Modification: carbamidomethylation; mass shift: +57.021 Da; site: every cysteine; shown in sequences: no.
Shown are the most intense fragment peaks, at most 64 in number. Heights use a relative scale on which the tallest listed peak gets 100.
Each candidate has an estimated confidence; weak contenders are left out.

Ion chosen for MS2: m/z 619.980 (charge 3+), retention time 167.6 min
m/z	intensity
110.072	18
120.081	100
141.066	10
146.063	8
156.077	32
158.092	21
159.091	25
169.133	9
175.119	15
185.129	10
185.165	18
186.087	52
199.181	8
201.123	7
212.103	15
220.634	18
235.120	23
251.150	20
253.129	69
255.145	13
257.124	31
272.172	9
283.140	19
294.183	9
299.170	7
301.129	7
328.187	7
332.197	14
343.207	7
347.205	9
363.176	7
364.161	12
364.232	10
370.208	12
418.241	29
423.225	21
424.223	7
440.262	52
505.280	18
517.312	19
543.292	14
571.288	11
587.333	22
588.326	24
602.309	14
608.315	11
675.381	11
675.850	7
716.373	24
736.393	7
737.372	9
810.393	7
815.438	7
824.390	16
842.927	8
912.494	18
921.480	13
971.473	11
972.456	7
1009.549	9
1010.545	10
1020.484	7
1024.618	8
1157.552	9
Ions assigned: y1 156.077; y2 253.129; y5 608.315; y7 824.390; b2 186.087; b3 257.124; b4 370.208; y2-H2O 235.120; y3-H2O 363.176; y3-NH3 364.161; b6-NH3 571.288; a2 158.092; LGQ internal 299.170; ALF internal 332.197; immonium H 110.072; immonium F 120.081
Candidate sequences:
  NAALFALGQFSENLQPH via the M+1 peak (0.85)
  something else (0.15)
Modifications: none | Formula: C84H125N23O25 | Protein: Importin-4 (IPO4, Q8TEX9) | Residues: 412-428 | Species: Homo sapiens | Neutral mass: 1856.918 Da (M+1 peak) | Order taken from the database: N1-A2, F5-F10, S11-E12, N13-Q15

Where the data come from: Sampled organism(s): Homo sapiens. Recorded for this sample: material: prostate tissue, formalin-fixed paraffin-embedded; method: Super-SILAC spike-in standard, SAX fractionation, Q Exactive; extract: whole cell protein extract, FASP digest. The data were collected using HCD fragmentation.